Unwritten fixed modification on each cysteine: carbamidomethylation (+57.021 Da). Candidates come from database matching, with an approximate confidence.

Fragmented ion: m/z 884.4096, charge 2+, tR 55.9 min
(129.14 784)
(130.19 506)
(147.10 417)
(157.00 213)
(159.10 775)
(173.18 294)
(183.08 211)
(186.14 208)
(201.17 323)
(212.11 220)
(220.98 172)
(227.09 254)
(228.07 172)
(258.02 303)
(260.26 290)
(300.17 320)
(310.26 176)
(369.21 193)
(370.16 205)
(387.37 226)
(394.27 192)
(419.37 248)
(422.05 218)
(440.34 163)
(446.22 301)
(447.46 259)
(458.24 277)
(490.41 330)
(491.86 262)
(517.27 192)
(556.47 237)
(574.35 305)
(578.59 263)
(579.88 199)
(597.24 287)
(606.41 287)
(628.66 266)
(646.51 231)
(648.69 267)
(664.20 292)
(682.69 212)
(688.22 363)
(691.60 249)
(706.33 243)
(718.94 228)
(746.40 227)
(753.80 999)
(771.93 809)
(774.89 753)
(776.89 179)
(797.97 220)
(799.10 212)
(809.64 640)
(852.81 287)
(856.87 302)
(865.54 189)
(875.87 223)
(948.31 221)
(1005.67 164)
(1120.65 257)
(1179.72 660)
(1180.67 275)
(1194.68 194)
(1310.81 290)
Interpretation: EAADAMGNYRDQWLK, confident, 99%
Mods: none | Precursor mass error: +0.0 ppm | Bond coverage: 8 of 14
Ion assignments:
| m/z | ion |
|---|---|
| 129.14 | y1-H2O |
| 147.10 | y1 |
| 159.10 | W immonium |
| 173.18 | a2 |
| 183.08 | b2-H2O |
| 201.17 | b2 |
| 260.26 | y2 |
| 369.21 | b4-H2O |
| 446.22 | y3 |
| 458.24 | b5 |
| 556.47 | y4-H2O |
| 574.35 | y4 |
| 691.60 | y11²⁺ |
| 1179.72 | y9 |
| 1180.67 | y9+i |
| 1194.68 | b11 |
| 1310.81 | y10 |

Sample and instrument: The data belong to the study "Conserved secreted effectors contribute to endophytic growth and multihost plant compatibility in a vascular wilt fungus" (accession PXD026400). Source species: Fusarium oxysporum f. sp. lycopersici 4287. Experimental condition: strain: 4287; extract: secreted proteins, 3 kDa cutoff concentrate, in-gel trypsin digest. Digestion protease: trypsin. Instrument | LTQ Orbitrap Elite. Fragments were measured at unit resolution, so match them within 0.5 m/z.